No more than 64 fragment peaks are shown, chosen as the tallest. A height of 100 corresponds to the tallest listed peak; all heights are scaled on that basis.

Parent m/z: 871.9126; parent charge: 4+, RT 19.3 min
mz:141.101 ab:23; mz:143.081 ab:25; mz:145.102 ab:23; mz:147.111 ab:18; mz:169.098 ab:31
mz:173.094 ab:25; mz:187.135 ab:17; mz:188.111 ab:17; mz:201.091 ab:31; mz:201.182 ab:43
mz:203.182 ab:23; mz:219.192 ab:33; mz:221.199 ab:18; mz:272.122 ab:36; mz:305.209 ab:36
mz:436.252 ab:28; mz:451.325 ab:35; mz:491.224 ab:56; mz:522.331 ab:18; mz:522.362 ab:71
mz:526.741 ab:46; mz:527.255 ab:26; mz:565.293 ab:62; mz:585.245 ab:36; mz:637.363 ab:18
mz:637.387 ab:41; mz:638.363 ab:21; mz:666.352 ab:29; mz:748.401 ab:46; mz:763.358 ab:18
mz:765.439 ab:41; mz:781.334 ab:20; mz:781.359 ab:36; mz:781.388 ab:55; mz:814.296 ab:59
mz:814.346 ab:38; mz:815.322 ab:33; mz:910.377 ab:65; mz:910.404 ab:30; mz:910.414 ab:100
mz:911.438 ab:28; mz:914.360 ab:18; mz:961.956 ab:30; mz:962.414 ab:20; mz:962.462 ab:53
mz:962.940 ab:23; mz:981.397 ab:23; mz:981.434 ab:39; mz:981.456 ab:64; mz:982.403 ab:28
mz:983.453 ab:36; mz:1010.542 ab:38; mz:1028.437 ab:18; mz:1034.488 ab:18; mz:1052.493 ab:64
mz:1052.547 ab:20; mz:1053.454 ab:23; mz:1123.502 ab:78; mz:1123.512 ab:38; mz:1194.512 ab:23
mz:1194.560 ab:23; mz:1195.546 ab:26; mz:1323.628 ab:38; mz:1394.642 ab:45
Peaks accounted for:
451.325,y1 +K[+304.2054]
522.362,y2 +A
637.387,y3 +D
765.439,y4 +Q
1010.542,y6 +NM
961.956,y15^2
436.252,b1 +[+304.2054]-M
565.293,b2 +E
666.352,b3 +T
781.359,b4 +D
910.414,b5 +E
981.456,b6 +A
1052.493,b7 +A
1123.512,b8 +A
1194.560,b9 +A
1323.628,b10 +E
1394.642,b11 +A
748.401,y4-NH3
763.358,b4-H2O
1034.488,b7-H2O
272.122,internal-EAA
962.462,y15^2 isotope
Suggested sequence: [+304.2054]-METDEAAAAEAPAPPSSTDNDVNMQDAK[+304.2054], probability 99%
PTMs: an iTRAQ 8-plex tag on the N-terminus and an iTRAQ 8-plex tag on K28; Formula: C129[13C]14H230N38[15N]2O56S2; Theoretical neutral mass: 3483.6231 Da; Mass error: -0.5 ppm; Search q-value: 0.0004; Source protein: Uncharacterized protein (Ahy_A07g037359, A0A445CIH8); Stretches of unproven order: P12-A13, P14-V22, N23-M24

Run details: Sampled organism(s): Arachis hypogaea. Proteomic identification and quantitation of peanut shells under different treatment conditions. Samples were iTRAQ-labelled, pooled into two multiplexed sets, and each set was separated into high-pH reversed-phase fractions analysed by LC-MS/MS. Conditions of this sample: run type: fraction series; material: shell; extract: high-pH reversed-phase peptide fraction; itraq channels: mixed treatment conditions. The peptides result from digestion with trypsin. The measurements were made on TripleTOF 5600.